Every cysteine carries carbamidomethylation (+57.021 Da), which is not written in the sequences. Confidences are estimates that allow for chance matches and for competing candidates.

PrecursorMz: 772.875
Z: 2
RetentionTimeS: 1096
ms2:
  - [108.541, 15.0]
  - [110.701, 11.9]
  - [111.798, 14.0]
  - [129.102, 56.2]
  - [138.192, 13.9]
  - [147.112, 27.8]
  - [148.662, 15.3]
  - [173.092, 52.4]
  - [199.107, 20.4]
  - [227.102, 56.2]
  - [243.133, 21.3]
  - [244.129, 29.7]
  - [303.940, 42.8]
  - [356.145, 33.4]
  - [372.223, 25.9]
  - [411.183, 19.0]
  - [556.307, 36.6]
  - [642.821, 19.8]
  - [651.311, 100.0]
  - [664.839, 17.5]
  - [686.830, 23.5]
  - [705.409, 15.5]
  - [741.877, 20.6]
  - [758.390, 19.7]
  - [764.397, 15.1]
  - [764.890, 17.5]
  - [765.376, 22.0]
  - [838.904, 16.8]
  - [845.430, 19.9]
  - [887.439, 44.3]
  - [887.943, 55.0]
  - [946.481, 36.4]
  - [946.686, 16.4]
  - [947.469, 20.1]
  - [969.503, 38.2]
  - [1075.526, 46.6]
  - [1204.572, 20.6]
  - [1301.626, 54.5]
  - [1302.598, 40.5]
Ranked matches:
  TAAPEETSTTPSPQK (confidence 0.99)
Modifications: none; Elemental formula: C64H105N17O27; Theoretical neutral mass: 1543.7366 Da; Explained intensity: 55%; Bond coverage: 9 of 14
Fragment annotation: 147.112 [y1+], 372.223 [y3+], 556.307 [y5+], 845.430 [y8+], 946.481 [y9+], 1075.526 [y10+], 1204.572 [y11+], 1301.626 [y12+], 651.311 [y12++], 686.830 [y13++], 173.092 [b2+], 244.129 [b3+], 129.102 [y1-H2O+], 199.107 [TP internal], 227.102 [PE internal], 356.145 [PEE internal]

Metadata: This sample is of Mus musculus origin. Protease for the digest: trypsin. Mass spectrometer Q Exactive HF, fragmentation HCD.